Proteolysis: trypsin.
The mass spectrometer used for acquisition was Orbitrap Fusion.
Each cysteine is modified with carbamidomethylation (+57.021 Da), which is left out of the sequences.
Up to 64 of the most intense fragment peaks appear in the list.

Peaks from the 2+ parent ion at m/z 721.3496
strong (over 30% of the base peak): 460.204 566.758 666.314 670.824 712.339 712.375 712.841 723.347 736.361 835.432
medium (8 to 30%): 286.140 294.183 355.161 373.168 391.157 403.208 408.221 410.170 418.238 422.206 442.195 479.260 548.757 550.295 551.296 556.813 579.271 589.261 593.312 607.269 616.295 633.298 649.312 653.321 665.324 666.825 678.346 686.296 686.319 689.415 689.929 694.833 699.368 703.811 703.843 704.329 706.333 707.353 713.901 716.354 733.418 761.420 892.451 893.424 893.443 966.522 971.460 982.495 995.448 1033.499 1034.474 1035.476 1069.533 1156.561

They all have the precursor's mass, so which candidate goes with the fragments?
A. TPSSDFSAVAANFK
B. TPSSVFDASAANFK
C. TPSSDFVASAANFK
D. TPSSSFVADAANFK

Best fit: D

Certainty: secure
Matched peaks: 286.140 (b3), 294.183 (y2), 355.161 (b4-H2O), 373.168 (b4), 408.221 (y3), 442.195 (b5-H2O), 460.204 (b5), 479.260 (y4), 550.295 (y5), 579.271 (a6), 589.261 (b6-H2O), 607.269 (b6), 665.324 (y6), 670.824 (y13²⁺), 678.346 (a7), 706.333 (b7), 712.339 (p-H2O²⁺), 712.841 (p-NH3²⁺), 736.361 (y7), 835.432 (y8), 982.495 (y9), 1034.474 (b11), 1035.476 (b11 M+1), 1069.533 (y10), 1156.561 (y11)